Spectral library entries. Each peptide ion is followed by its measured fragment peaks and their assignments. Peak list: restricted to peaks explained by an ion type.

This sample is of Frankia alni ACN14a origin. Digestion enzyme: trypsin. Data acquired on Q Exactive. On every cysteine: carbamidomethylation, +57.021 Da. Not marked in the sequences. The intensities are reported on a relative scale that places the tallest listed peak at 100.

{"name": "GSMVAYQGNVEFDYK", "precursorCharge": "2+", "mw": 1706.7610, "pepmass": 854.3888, "ions": [[129.102, 25, "y1-18"], [130.086, 11, "y1-17"], [136.076, 39, "immonium Y"], [147.113, 18, "y1"], [171.112, 13, "VA internal"], [203.121, 17, "MV-28 internal"], [231.114, 11, "MV internal"], [248.106, 10, "a3"], [258.091, 100, "b3-18"], [271.140, 16, "GNV internal"], [276.101, 55, "b3"], [292.127, 13, "YQ internal"], [302.151, 5, "MVA internal"], [310.176, 49, "y2"], [375.169, 24, "b4"], [418.211, 14, "a5"], [425.203, 23, "y3"], [428.194, 11, "b5-18"], [446.204, 15, "b5"], [572.271, 41, "y4"], [701.315, 33, "y5"], [800.383, 15, "y6"], [914.433, 11, "y7"], [971.445, 79, "y8"], [1081.483, 11, "y9-18"], [1082.485, 38, "y9-17"], [1099.508, 28, "y9"], [1262.569, 69, "y10"], [1333.608, 61, "y11"], [1432.680, 9, "y12"]]}
Estimated confidence: 99%

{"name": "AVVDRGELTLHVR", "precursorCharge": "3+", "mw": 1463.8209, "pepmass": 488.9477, "ions": [[110.072, 10, "immonium H"], [112.087, 2, "immonium R-17"], [143.118, 54, "a2"], [158.092, 2, "y1-17"], [171.113, 16, "b2"], [175.119, 20, "y1"], [187.144, 2, "LT-28 internal"], [206.127, 6, "y3(2+)"], [215.139, 2, "LT internal"], [262.669, 2, "y4(2+)"], [274.188, 5, "y2"], [371.206, 2, "VDR internal"], [411.246, 13, "y3"], [432.249, 2, "y11(3+)"], [465.268, 4, "y12(3+)"], [524.331, 9, "y4"], [532.300, 2, "y9-17(2+)"], [540.817, 12, "y9(2+)"], [589.320, 2, "y10-18(2+)"], [598.331, 13, "b6"], [625.380, 9, "y5"], [638.860, 6, "y11-18(2+)"], [639.357, 9, "y11-17(2+)"], [647.865, 100, "y11(2+)"], [688.889, 2, "y12-17(2+)"], [697.400, 15, "y12(2+)"], [699.378, 2, "a7"], [727.374, 8, "b7"], [738.459, 3, "y6"], [840.457, 3, "b8"], [923.498, 2, "b9-18"], [924.518, 3, "y8"], [941.503, 2, "b9"]]}
Estimated confidence: 99%

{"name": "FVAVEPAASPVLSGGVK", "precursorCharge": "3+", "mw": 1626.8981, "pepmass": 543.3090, "ions": [[120.081, 100, "immonium F"], [129.103, 23, "y1-18"], [130.087, 12, "y1-17"], [141.103, 10, "PA-28 internal"], [143.118, 31, "VA-28 internal"], [147.113, 23, "y1"], [159.076, 12, "AS internal"], [169.097, 18, "PA internal"], [169.134, 29, "PV-28 internal"], [171.113, 29, "VA internal"], [197.128, 21, "PV internal"], [201.124, 12, "LS internal"], [219.149, 73, "a2"], [240.134, 15, "PAA internal"], [247.144, 31, "b2"], [300.158, 10, "AVE internal"], [318.181, 20, "b3"], [327.167, 11, "PAAS internal"], [360.224, 16, "y4"], [378.734, 48, "y8(2+)"], [417.250, 11, "b4"], [532.811, 14, "y12-18(2+)"], [546.297, 37, "b5"], [560.341, 65, "y6"], [659.411, 29, "y7"], [714.381, 12, "b7"], [756.463, 85, "y8"], [843.496, 29, "y9"], [914.535, 17, "y10"], [1082.617, 14, "y12"]]}
Estimated confidence: 99%

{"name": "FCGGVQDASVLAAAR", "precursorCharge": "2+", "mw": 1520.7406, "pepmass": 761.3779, "ions": [[120.081, 74, "immonium F"], [175.119, 55, "y1"], [275.081, 22, "CGG internal"], [308.106, 39, "b2"], [317.195, 13, "y3"], [374.147, 18, "CGGV internal"], [388.232, 19, "y4"], [422.149, 23, "b4"], [501.318, 16, "y5"], [687.425, 30, "y7"], [758.453, 45, "y8"], [873.479, 62, "y9"], [984.527, 16, "y10-17"], [1001.540, 93, "y10"], [1100.611, 12, "y11"], [1157.638, 14, "y12"], [1214.650, 100, "y13"]]}
Estimated confidence: 99%

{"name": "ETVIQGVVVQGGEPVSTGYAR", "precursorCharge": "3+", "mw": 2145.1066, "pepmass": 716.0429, "ions": [[169.134, 22, "PV-28 internal"], [171.150, 4, "VV-28 internal"], [173.128, 6, "TV-28 internal"], [175.119, 13, "y1"], [186.087, 6, "QG internal"], [187.072, 7, "GE internal"], [197.129, 11, "PV internal"], [199.144, 4, "VV internal"], [201.123, 3, "TV internal"], [213.087, 11, "b2-18"], [231.096, 4, "b2"], [242.150, 5, "IQ internal"], [244.093, 5, "GGE internal"], [246.155, 3, "y2"], [256.166, 6, "GVV internal"], [284.159, 4, "PVS internal"], [285.156, 10, "QGV internal"], [312.155, 14, "b3-18"], [330.166, 10, "b3"], [372.150, 6, "QGGE internal"], [384.223, 7, "QGVV internal"], [398.241, 4, "VIQG internal"], [425.240, 6, "b4-18"], [425.725, 26, "y8(2+)"], [443.252, 3, "b4"], [466.241, 9, "y4"], [553.298, 4, "b5-18"], [567.290, 12, "y5"], [571.310, 3, "b5"], [602.290, 5, "y12-18(2+)"], [610.321, 10, "b6-18"], [628.329, 6, "b6"], [654.321, 53, "y6"], [699.402, 3, "a7"], [709.388, 11, "b7-18"], [727.398, 11, "b7"], [753.389, 12, "y7"], [808.455, 7, "b8-18"], [826.468, 9, "b8"], [833.423, 4, "y8-17"], [850.443, 100, "y8"], [979.487, 6, "y9"], [1036.506, 11, "y10"], [1093.528, 38, "y11"], [1204.566, 6, "y12-17"], [1221.587, 12, "y12"], [1320.662, 5, "y13"]]}
Estimated confidence: 99%

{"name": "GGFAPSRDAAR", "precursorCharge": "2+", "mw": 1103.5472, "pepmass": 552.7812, "ions": [[112.088, 13, "immonium R-17"], [120.081, 77, "immonium F"], [158.093, 10, "y1-17"], [175.119, 99, "y1"], [262.119, 86, "b3"], [305.160, 16, "a4"], [317.193, 100, "y3"], [333.156, 13, "b4"], [378.194, 50, "y7-17(2+)"], [386.708, 19, "y7(2+)"], [413.711, 20, "y8-17(2+)"], [414.207, 12, "y4-18"], [432.220, 10, "y4"], [495.759, 6, "y9(2+)"], [543.776, 26, "precursor-18(2+)"], [658.327, 11, "y6-17"], [673.341, 7, "b7"], [755.380, 95, "y7-17"], [772.401, 4, "y7"], [788.369, 75, "b8"], [826.414, 21, "y8-17"], [859.412, 4, "b9"], [902.448, 22, "a10"], [930.445, 30, "b10"]]}
Estimated confidence: 99%